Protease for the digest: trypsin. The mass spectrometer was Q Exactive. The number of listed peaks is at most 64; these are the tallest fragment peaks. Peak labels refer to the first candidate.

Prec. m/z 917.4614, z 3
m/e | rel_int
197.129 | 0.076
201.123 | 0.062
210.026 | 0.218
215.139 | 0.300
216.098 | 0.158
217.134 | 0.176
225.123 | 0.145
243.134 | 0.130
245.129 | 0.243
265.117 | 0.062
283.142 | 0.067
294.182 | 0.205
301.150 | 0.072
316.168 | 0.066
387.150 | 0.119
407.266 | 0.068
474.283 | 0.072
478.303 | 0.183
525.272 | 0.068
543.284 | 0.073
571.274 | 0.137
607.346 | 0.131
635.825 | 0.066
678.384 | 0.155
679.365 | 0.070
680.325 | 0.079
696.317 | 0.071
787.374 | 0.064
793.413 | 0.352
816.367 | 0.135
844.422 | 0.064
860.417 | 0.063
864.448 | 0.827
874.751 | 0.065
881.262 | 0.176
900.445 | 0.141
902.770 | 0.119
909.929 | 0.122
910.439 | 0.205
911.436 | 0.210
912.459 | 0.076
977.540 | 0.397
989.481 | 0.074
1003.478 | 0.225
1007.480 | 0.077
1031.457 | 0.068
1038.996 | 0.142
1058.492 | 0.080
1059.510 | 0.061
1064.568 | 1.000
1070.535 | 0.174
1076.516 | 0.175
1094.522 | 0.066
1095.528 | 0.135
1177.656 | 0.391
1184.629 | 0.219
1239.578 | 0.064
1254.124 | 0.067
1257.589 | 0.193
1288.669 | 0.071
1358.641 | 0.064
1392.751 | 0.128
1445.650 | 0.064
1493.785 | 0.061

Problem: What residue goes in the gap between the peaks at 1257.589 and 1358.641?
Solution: Taking the difference yields 101.052, in agreement with threonine (T), residue mass 101.048.

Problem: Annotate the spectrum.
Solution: 294.182: y2 +FK, 407.266: y3 +L, 478.303: y4 +A, 607.346: y5 +E, 678.384: y6 +A, 793.413: y7 +D, 864.448: y8 +A, 977.540: y9 +I, 1064.568: y10 +S, 1177.656: y11 +L, 1392.751: y13 +SQ, 1493.785: y14 +T, 243.134: b2 +EL, 543.284: b5 +DGK, 860.417: b8 +PGY, 1007.480: b9 +F, 1094.522: b10 +S, 1257.589: b11 +Y, 1358.641: b12 +T, 1445.650: b13 +S, 787.374: b14^2+ +Q, 1288.669: y12-17, 1095.528: y20-18^2+, 225.123: b2-18, 525.272: b5-18, 680.325: b7-17, 989.481: b9-18, 1076.516: b10-18, 1239.578: b11-18, 215.139: a2, 911.436: parent-18^3+, 201.123: int(LS), 216.098: int(SQ), 265.117: int(YT), 301.150: int(DGK), 387.150: int(ADAE)

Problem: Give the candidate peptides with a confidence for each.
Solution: ELDGKPGYFSYTSQLSIADAEALFK - 99%

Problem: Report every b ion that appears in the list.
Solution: b2, b5, b8, b9, b10, b11, b12, b13 and b14.

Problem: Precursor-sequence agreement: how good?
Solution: m/z calculated: 917.4568. Resulting error: +5.0 ppm.

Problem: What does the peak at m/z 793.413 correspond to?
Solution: For m/z 793.413, the assignment is y7: the last 7 residues (DAEALFK), charge 1+.

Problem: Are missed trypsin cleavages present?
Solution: The peptide contains none.